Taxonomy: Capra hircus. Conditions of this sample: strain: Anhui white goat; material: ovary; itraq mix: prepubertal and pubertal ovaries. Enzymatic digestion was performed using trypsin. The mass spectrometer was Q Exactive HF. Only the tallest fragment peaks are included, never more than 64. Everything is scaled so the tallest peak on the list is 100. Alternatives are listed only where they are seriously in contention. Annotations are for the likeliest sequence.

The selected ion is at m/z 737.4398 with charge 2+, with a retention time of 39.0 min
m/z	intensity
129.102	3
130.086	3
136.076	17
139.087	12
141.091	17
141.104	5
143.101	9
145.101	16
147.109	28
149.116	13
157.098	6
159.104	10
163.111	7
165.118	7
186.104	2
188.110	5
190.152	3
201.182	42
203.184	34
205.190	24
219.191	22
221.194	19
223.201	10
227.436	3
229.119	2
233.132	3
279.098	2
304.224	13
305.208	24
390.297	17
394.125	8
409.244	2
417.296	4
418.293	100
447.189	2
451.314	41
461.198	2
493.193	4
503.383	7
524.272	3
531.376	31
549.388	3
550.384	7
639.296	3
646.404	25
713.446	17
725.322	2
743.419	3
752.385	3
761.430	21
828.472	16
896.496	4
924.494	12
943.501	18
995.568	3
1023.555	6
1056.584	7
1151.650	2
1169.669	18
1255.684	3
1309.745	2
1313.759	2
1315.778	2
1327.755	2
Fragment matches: 305.208 [whole tag]; 390.297 [a1]; 418.293 [b1]; 451.314 [y1]; 493.193 [int DTFE]; 503.383 [a2]; 531.376 [b2]; 646.404 [b3]; 828.472 [y4]; 943.501 [y5]; 995.568 [a6]; 1023.555 [b6]; 1056.584 [y6]
Top hit: (itraq8)-ILDTFEK(itraq8) 70%
Precursor neutral mass: 1472.865 Da